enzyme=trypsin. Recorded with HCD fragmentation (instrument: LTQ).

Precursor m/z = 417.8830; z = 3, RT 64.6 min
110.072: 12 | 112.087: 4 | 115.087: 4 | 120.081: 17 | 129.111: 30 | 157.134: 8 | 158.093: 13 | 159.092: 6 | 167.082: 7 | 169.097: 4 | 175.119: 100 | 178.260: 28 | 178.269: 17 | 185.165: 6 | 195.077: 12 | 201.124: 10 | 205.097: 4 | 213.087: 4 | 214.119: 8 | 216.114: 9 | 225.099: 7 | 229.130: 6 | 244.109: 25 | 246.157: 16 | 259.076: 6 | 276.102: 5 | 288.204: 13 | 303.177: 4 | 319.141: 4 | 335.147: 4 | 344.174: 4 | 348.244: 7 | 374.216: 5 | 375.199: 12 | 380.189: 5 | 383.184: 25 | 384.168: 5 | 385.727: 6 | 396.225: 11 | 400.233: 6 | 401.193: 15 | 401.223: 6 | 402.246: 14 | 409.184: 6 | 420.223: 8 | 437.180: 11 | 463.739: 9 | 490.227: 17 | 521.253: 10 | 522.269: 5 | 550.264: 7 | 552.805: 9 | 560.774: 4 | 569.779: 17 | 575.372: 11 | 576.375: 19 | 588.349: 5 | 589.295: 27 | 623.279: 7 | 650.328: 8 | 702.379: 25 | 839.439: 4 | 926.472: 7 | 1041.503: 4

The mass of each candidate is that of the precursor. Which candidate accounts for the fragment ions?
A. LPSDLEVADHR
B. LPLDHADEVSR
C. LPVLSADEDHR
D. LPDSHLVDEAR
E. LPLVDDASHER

Choice D (LPDSHLVDEAR). Looking at matched b and y ions, we get 6 for A, 4 for B, 4 for C, 14 for D and 4 for E.

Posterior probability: 99%
Assigned peaks:
175.119: y1
246.157: y2
375.199: y3
490.227: y4
589.295: y5
702.379: y6
839.439: y7
420.223: y7^2+
926.472: y8
463.739: y8^2+
1041.503: y9
521.253: y9^2+
569.779: y10^2+
380.189: y10^3+
550.264: b5
158.093: y1-17
229.130: y2-17
560.774: y10-18^2+
522.269: a5
213.087: PD internal
225.099: SH internal
437.180: PDSH internal
110.072: imm H
112.087: imm R-17